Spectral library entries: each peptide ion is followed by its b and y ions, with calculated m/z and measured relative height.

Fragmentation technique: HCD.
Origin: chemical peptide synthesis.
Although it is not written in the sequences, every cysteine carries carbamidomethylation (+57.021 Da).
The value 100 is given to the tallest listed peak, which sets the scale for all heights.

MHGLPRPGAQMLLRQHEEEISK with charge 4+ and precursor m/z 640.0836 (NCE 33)
147.113	30	y1
234.145	31	y2
269.107	56	b2
326.128	8	b3
347.229	6	y3
439.212	5	b4
578.291	5	y9(2+)
605.314	11	y5
608.659	4	b16(3+)
651.673	10	b17(3+)
691.375	4	y11(2+)
694.688	14	b18(3+)
707.041	17	y18(3+)
734.357	5	y6
737.702	6	b19(3+)
763.743	100	y20(3+)
804.407	6	b21(3+)
809.429	20	y21(3+)
933.481	7	y16(2+)
1045.536	4	b10
1106.049	4	b19(2+)

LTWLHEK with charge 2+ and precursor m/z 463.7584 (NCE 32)
147.113	8	y1
215.139	26	b2
263.653	1	y4(2+)
276.155	18	y2
356.692	11	y5(2+)
401.218	4	b3
407.216	18	y6(2+)
413.214	100	y3
514.302	1	b4
526.298	61	y4
651.361	1	b5
712.378	88	y5
780.404	1	b6
813.425	66	y6

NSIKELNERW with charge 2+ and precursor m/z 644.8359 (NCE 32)
202.082	35	b2
205.097	50	y1
361.198	12	y2
487.756	39	y7(2+)
490.241	4	y3
542.791	13	b9(2+)
544.298	21	y8(2+)
572.304	12	b5
587.814	12	y9(2+)
604.284	26	y4
717.368	48	y5
799.431	4	b7
846.410	92	y6
928.473	15	b8
974.505	100	y7
1087.589	18	y8

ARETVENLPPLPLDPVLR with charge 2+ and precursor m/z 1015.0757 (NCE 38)
175.119	13	y1
228.146	1	b2
288.203	2	y2
357.188	2	b3
387.271	1	y3
458.236	1	b4
484.324	100	y4
505.767	1	b9(2+)
554.293	1	b10(2+)
557.304	1	b5
558.842	2	y10(2+)
599.351	1	y5
659.362	1	b12(2+)
686.347	5	b6
800.390	6	b7
809.488	2	y7
913.474	7	b8
922.572	1	y8
1010.527	1	b9
1019.625	2	y9
1116.678	11	y10
1220.663	4	b11
1229.762	1	y11
1343.805	2	y12
1430.800	1	b13
1472.847	1	y13
1545.827	19	b14

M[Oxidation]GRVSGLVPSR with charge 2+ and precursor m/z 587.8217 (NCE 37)
175.119	100	y1
205.064	6	b2
262.151	6	y2
359.204	58	y3
361.165	5	b3
458.272	20	y4
485.793	6	y9(2+)
514.304	42	y10(2+)
571.356	7	y5
604.287	2	b6
628.378	36	y6
715.410	81	y7
717.371	13	b7
814.478	57	y8
816.440	22	b8
1000.524	10	b10

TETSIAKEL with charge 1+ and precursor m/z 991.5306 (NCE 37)
231.098	100	b2
332.145	22	b3
389.239	24	y3
419.177	15	b4
460.277	9	y4
860.436	8	b8